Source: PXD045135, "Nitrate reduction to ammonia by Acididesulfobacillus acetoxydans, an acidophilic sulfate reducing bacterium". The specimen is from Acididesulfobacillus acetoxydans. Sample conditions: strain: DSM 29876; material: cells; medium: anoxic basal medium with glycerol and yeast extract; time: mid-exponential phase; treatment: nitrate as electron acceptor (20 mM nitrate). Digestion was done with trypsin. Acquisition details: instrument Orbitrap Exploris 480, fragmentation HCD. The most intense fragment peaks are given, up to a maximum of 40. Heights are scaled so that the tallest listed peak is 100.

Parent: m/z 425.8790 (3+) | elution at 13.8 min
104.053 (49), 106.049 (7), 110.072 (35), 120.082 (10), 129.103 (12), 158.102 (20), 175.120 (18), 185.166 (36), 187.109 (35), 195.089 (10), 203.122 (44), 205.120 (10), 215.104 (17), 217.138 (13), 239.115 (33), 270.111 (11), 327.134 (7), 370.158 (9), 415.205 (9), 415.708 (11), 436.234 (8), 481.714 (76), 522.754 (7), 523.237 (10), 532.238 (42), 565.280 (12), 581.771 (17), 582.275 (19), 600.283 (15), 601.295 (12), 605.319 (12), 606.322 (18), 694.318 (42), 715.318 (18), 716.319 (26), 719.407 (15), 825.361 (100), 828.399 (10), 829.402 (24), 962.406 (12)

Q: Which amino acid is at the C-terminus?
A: Arginine, i.e. R.

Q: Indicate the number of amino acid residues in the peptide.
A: It contains 10 residues.

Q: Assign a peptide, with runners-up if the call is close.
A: IVTHMEEFNR - 99%

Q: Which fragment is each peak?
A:
| m/z | ion |
|---|---|
| 104.053 | immonium M |
| 110.072 | immonium H |
| 120.082 | immonium F |
| 175.120 | y1 |
| 185.166 | a2 |
| 239.115 | int(TH) |
| 370.158 | int(THM) |
| 436.234 | y3 |
| 481.714 | y7++ |
| 523.237 | y8-H2O++ |
| 532.238 | y8++ |
| 565.280 | y4 |
| 581.771 | y9++ |
| 582.275 | y9++ isotope |
| 694.318 | y5 |
| 825.361 | y6 |

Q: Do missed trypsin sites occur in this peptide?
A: None were missed.

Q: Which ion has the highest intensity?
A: The identity of the m/z 825.361 peak is y6: the last 6 residues (MEEFNR), charge 1+.